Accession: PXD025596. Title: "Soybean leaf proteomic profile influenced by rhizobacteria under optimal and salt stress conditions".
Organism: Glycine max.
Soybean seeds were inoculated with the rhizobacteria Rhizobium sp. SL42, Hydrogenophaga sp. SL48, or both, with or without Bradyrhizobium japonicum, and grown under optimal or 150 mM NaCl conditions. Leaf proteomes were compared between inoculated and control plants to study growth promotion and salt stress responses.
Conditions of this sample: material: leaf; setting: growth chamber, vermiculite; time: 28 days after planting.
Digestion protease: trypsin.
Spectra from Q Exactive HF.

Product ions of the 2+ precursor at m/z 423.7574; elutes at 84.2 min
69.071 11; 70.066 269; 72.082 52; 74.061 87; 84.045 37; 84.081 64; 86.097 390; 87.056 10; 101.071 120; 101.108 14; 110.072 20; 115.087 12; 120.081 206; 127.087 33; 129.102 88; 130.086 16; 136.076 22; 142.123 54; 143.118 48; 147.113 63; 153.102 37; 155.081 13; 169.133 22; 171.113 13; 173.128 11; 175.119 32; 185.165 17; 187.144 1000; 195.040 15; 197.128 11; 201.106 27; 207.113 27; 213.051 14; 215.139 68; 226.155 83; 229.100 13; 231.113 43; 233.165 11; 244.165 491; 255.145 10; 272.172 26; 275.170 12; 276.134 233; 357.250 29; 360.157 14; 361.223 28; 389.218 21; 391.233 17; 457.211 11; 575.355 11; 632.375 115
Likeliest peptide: TIGAFLPK (prob. 0.99)
PTMs: none; Error: -1.0 ppm; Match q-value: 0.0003
Explained peaks: 70.066 = Imm-P | 74.061 = a1+ | 84.081 = Imm-K-NH3 | 86.097 = Imm-L/I | 101.108 = Imm-K | 120.081 = Imm-F | 129.102 = y1-H2O+ | 130.086 = y1-NH3+ | 143.118 = IG-CO internal | 147.113 = y1+ | 171.113 = IG internal | 187.144 = a2+ | 197.128 = b2-H2O+ | 215.139 = b2+ | 226.155 = y2-H2O+ | 244.165 = y2+ | 276.134 = GAF internal | 357.250 = y3+ | 389.218 = IGAF internal | 575.355 = y5+ | 632.375 = y6+